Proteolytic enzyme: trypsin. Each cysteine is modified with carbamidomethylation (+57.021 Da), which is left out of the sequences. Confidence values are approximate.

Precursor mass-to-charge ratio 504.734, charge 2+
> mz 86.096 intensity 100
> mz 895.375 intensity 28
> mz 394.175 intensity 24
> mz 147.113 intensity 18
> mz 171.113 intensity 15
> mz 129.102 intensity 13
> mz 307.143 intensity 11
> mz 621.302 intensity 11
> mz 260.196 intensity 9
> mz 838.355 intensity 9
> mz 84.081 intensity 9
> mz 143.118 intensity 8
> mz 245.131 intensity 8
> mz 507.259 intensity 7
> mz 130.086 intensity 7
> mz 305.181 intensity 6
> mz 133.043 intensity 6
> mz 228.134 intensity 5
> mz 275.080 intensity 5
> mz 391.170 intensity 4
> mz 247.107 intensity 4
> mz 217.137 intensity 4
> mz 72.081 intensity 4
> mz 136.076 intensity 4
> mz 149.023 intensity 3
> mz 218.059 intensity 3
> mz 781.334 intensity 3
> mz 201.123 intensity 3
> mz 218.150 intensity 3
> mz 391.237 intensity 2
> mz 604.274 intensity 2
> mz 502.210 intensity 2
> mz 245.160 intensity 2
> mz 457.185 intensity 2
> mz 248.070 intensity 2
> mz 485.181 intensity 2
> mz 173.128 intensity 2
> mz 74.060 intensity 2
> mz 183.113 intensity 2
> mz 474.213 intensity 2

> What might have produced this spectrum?
1) LGGCNLSCK (99%)

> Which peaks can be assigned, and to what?
84.081 immonium K-NH3
86.096 immonium L/I
129.102 y1-H2O
130.086 y1-NH3
133.043 immonium C(cam)
143.118 a2
147.113 y1
171.113 b2
173.128 internal LS-CO
183.113 internal LS-H2O
201.123 internal LS
218.059 internal GC
228.134 b3
248.070 internal SC
275.080 internal CN
307.143 y2
391.170 y6++
394.175 y3
474.213 a5
485.181 b5-NH3
502.210 b5
507.259 y4
604.274 y5-NH3
621.302 y5
781.334 y6
838.355 y7
895.375 y8

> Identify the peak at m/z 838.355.
m/z 838.355, ion y7, the last 7 residues (GCNLSCK), charge 1+.